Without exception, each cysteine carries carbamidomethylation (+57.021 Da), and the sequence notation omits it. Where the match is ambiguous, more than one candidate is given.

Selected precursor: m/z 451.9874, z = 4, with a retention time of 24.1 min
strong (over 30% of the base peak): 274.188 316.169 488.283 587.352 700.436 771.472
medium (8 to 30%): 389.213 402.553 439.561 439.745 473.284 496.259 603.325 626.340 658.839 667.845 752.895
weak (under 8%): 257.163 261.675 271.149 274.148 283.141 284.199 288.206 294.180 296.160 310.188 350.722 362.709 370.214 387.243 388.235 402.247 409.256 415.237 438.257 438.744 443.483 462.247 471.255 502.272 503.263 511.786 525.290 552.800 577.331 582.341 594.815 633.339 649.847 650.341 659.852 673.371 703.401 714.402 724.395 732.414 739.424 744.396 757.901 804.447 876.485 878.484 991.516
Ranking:
  NSVGLETLDHLTHNVR [0.99]
Elemental formula: C76H125N25O26; Calculated monoisotopic mass: 1803.9228 Da; Intensity explained: 33%; Organism: Myxococcus xanthus; Precursor neutral mass: 1803.920 Da; Residues whose order the peaks leave open: N1-V3, V15-R16
Annotation: 257.163 -> y2-17, 274.188 -> y2, 283.141 -> b3-18, 370.214 -> y6^2+, 388.235 -> y3, 402.553 -> y10^3+, 438.744 -> y7^2+, 471.255 -> b5, 496.259 -> y8^2+, 502.272 -> y13^3+, 525.290 -> y4, 552.800 -> y9^2+, 594.815 -> y10-17^2+, 603.325 -> y10^2+, 626.340 -> y5, 658.839 -> y11-18^2+, 667.845 -> y11^2+, 724.395 -> y12^2+, 739.424 -> y6, 744.396 -> y13-17^2+, 752.895 -> y13^2+, 876.485 -> y7, 991.516 -> y8
Probable co-eluting peptide: MALVVDVR, charge 2, m/z 451.76; its peaks: 316.169 -> b3, 389.213 -> y3, 415.237 -> b4, 488.283 -> y4, 587.352 -> y5, 700.436 -> y6, 771.472 -> y7

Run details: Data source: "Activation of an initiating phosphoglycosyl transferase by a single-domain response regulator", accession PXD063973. Organism(s): Myxococcus xanthus DK 1622. Experimental condition: strain: DK1622 background; material: cells. Protease for the digest: trypsin. MS instrument: Orbitrap Exploris 480 | fragmentation: HCD.